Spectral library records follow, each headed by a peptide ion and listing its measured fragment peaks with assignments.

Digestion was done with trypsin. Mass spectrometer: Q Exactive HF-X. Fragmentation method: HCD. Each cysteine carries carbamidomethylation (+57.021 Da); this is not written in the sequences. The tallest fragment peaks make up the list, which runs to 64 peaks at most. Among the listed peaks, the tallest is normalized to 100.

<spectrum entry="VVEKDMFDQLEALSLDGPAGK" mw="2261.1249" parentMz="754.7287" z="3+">
<mass>101.073 102.057 120.082 129.104 136.077 141.104 147.115 169.099 171.152 183.152 199.147 201.091 201.127 204.137 211.148 215.142 243.137 246.094 280.134 300.931 345.230 364.122 372.229 429.252 438.280 439.281 491.750 524.371 544.279 546.760 551.362 552.366 562.142 571.823 576.797 603.300 603.809 609.384 655.872 657.367 668.329 680.836 702.378 737.497 744.399 752.419 801.466 844.449 849.436 857.486 894.371 895.392 928.524 932.499 951.419 964.453 965.477 974.507 1057.573 1088.584 1092.518 1142.640 1152.577 1360.663</mass>
<y>11 11 28 22 14 10 10 14 58 11 47 10 12 28 11 12 20 39 10 17 11 14 25 81 18 21 11 11 47 19 13 27 14 46 45 12 13 12 20 39 14 28 20 17 100 12 14 11 12 46 13 10 43 17 16 17 11 21 37 17 36 35 22 30</y>
<label>"imm. Q" "imm. E" "imm. F" "y(1)-H2O" "" "internal-PA-CO" "y(1)" "internal-PA" "a(2)" "" "b(2)" "internal-EA" "internal-LS" "y(2)" "" "internal-LE-CO" "internal-LE" "" "" "" "" "" "y(4)" "y(5)" "b(4)-H2O" "" "" "" "y(6)" "b(9) 2+" "" "" "" "" "" "b(10) 2+" "" "" "" "y(7)" "" "" "" "" "y(8)" "" "" "" "b(7)" "y(9)" "" "" "y(10)" "" "" "b(8)" "" "" "y(11)" "" "b(9)" "" "" ""</label>
</spectrum>
Reliability: 99%

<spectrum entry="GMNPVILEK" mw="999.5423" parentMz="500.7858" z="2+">
<mass>101.073 102.057 110.073 113.073 119.083 120.083 129.104 130.088 136.078 143.120 147.115 155.084 161.077 173.094 175.121 177.105 185.168 189.071 195.079 197.131 201.090 201.123 205.100 212.106 213.090 213.163 230.117 231.096 249.163 258.148 259.095 265.122 276.161 288.207 294.185 310.216 311.176 330.134 349.730 389.244 389.726 405.221 423.229 483.273 496.257 497.261 524.278 538.792 597.308 623.348 647.841 659.323 660.326 688.382 689.392 698.458 725.368 726.371 770.418 787.457 802.479 812.496 881.451 965.542</mass>
<y>6 13 6 43 45 100 30 16 48 7 28 8 33 30 12 92 25 15 20 6 35 6 25 8 6 13 40 7 6 9 6 6 7 10 25 8 7 13 12 12 15 6 6 6 11 12 20 6 6 15 6 10 14 10 30 33 11 16 41 13 13 17 6 9</y>
<label>"" "imm. E" "" "" "" "" "y(1)-H2O" "y(1)-NH3" "" "" "y(1)" "" "a(2)" "" "" "" "" "b(2)" "" "" "" "" "" "" "" "" "" "" "" "y(2)-H2O" "" "" "y(2)" "" "" "" "" "" "y(6) 2+" "y(3)" "" "" "" "" "" "" "" "" "" "" "" "" "" "" "" "y(6)" "" "" "" "" "" "y(7)" "" ""</label>
</spectrum>
Reliability: 99%